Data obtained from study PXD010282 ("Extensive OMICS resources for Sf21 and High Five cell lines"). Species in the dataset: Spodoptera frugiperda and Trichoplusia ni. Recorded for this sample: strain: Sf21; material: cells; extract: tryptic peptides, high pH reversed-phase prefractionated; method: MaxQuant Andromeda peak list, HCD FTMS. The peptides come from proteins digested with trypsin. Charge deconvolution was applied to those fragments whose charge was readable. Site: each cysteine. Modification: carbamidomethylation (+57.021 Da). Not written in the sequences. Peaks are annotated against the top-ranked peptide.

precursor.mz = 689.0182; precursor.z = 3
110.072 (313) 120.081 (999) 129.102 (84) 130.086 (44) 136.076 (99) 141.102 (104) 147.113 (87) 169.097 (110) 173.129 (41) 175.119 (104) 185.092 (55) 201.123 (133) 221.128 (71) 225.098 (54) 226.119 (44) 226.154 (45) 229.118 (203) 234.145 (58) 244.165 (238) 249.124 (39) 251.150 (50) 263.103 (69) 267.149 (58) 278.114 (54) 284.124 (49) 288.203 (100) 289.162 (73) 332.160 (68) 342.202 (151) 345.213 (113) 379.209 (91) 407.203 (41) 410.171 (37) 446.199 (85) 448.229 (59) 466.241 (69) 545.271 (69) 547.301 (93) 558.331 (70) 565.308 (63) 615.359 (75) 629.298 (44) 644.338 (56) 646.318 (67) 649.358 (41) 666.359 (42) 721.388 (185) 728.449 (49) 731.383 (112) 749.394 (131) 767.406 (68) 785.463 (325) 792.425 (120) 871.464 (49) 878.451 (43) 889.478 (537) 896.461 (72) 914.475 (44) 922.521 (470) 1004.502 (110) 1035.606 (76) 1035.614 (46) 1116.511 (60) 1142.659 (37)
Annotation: y1 (147.113); y2 (244.165); y3 (345.213); y6 (721.388); y7 (792.425); y8 (889.478); y9 (1004.502); b3 (379.209); b4 (466.241); b5 (565.308); b6 (666.359); b7 (767.406); b8 (914.475); y1-H2O (129.102); y1-NH3 (130.086); y2-H2O (226.154); y8-H2O (871.464); b4-H2O (448.229); b5-H2O (547.301); b7-H2O (749.394); b8-H2O (896.461); int(PA-CO) (141.102); int(PA) (169.097); int(VT-CO) (173.129); int(VT) (201.123); int(TF-CO) (221.128); int(HS) (225.098); int(TF) (249.124); int(FD) (263.103); int(YN) (278.114); int(DPA) (284.124); int(PAY) (332.160); int(FFD) (410.171); int(PAYNV) (545.271); int(PAYNVT) (646.318); imm H (110.072); imm F (120.081); imm Y (136.076)
First choice: IQHSVTTFFDPAYNVTPK, 99%
Mass error: +0.5 ppm
Cleavages seen: 13 of 17
Residues whose order the peaks leave open: I1-H3, Y13-V15